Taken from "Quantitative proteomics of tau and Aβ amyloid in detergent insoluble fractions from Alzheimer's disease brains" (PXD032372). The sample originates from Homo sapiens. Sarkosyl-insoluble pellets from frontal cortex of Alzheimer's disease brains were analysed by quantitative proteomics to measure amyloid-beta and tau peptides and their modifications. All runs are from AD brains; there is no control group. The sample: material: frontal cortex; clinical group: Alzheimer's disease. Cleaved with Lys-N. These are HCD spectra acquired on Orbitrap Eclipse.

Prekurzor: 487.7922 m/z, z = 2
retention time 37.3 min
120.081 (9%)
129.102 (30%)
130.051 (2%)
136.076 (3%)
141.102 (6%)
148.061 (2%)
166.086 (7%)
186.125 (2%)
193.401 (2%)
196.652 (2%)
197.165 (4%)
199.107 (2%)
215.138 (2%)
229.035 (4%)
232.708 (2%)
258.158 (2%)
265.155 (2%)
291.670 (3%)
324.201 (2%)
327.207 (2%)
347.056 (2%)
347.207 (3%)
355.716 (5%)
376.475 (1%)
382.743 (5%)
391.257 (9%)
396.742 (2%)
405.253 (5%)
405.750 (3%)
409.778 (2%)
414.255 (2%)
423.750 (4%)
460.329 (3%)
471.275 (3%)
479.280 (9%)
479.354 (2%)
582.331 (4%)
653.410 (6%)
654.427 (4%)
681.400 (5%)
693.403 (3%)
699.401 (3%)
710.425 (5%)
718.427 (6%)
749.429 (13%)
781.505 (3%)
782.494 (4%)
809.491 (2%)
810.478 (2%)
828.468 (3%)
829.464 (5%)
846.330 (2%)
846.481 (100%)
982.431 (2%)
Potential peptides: {"KPTRLNVF": "99%"}
Modified residues: none
Calculated monoisotopic mass: 973.5709 Da
Error: -1.1 ppm
Matched intensity: 61%
From protein: Heterogeneous nuclear ribonucleoprotein L (HNRNPL, P14866)
Protein positions: 269-276
Protein's organism: Homo sapiens
Precursor neutral mass: 973.570 Da
Residues whose order the peaks leave open: R4-N6
What each peak is:
immonium F 120.081
y1 166.086
int. PT 199.107
int. TR 258.158
y2 265.155
b3 327.207
b6-17^2 347.207
b6^2 355.716
b7-17^2 396.742
b7^2 405.253
y7^2 423.750
prec-17^2 479.280
int. PTRLN 582.331
int. PTRLNV 681.400
b6-17 693.403
b6 710.425
y6 749.429
a7 781.505
b7 809.491
y7-18 828.468
y7-17 829.464
y7 846.481